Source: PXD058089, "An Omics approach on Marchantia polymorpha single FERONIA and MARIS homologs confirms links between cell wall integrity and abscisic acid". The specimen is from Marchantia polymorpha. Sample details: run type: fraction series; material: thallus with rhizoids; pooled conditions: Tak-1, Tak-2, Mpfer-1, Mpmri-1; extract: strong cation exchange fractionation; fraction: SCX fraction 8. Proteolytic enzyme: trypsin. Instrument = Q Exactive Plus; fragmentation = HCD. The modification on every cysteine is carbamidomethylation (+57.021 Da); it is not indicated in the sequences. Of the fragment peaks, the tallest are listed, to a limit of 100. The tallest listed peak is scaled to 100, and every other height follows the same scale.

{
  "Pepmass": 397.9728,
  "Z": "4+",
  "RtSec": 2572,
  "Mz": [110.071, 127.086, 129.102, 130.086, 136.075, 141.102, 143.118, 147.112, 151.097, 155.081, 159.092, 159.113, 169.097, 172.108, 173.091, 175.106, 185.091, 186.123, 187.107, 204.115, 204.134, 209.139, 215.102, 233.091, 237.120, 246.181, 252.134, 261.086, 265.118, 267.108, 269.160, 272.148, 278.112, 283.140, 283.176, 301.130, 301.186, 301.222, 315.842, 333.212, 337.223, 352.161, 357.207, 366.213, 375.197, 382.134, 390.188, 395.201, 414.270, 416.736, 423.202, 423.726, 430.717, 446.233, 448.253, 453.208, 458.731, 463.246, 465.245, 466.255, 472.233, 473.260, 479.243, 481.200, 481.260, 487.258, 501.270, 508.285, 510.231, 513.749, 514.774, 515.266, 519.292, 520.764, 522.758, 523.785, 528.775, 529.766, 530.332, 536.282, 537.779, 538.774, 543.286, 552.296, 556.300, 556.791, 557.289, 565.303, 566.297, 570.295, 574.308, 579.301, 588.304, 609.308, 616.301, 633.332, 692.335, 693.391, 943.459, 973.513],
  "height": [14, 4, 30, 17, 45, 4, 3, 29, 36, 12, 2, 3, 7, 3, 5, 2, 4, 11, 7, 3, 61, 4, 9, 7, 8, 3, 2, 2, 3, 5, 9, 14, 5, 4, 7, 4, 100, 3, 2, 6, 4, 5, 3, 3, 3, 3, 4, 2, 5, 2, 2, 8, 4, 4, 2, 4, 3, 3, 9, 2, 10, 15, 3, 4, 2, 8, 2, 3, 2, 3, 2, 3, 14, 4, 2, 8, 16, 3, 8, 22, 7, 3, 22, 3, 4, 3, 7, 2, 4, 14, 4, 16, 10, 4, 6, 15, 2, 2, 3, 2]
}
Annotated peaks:
y1 +K: 147.112
y2 +G: 204.134
y3 +P: 301.186
y3++: 151.097
y4 +L: 414.270
b2 +VD: 215.102
b4 +EH: 481.200
b8++: 430.717
b9 +I: 973.513
b9++: 487.258
b10++ +T: 537.779
b11++ +T: 588.304
y1-H2O: 129.102
y1-NH3: 130.086
y2-H2O: 186.123
y3-H2O: 283.176
b10-H2O++: 528.775
b11-H2O++: 579.301
a2: 187.107
a4: 453.208
int PG-CO: 127.086
int PG: 155.081
int PPG: 252.134
int EH: 267.108
int DEH: 382.134
int EHK: 395.201
int DEHK: 510.231
immonium H: 110.071
Putative peptide: VDEHKPPGITTLPGK
Match confidence: 99%
Other candidates: none in contention
Modified residues: none
Elemental formula: C71H117N19O22
Theoretical neutral mass: 1587.8621 Da
Error: +0.0 ppm
Explained intensity: 51%
Cleavages seen: 9 of 14
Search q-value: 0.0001
Observed mass: 1587.862 Da
Order taken from the database: V1-D2, E3-H4, K5-G8
Another precursor seems to contribute: HVDIAIPANNK, charge 3, m/z 397.89; its peaks: b3 352.161, y3 375.197, y4 446.233, b4 465.245, b5 536.282, y5 543.286